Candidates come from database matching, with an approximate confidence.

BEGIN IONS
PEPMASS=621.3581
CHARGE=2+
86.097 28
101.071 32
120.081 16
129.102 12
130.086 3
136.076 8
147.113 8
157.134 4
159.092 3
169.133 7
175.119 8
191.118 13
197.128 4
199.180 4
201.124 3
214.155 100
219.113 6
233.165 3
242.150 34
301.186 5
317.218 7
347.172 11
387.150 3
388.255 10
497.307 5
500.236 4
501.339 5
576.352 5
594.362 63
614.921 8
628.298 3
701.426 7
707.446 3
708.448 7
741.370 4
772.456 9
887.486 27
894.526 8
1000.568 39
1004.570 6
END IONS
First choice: (cam)-ALIDAAEIAGLK
Confidence: 65%
Not ruled out: anything else (confidence 35%)
Precursor neutral mass: 1240.702 Da
Ion assignments: 86.097 Imm-L/I; 101.071 a1; 129.102 y1-H2O; 130.086 y1-NH3; 147.113 y1; 214.155 a2; 242.150 b2; 317.218 y3; 387.150 DAAE internal; 388.255 y4; 501.339 y5; 701.426 y7; 741.370 b7; 772.456 y8; 887.486 y9; 1000.568 y10

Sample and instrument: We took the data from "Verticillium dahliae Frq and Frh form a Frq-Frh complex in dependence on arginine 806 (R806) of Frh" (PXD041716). Sample: Verticillium dahliae JR2. Sample details: strain: JR2; material: mycelium; medium: simulated xylem medium; time: 2 days; extract: GFP pull-down eluate. Enzyme: trypsin. What were the spectra measured on? Q Exactive HF. Peaks come from MaxQuant's processed lists, in which most multiply charged fragments are given as 1+.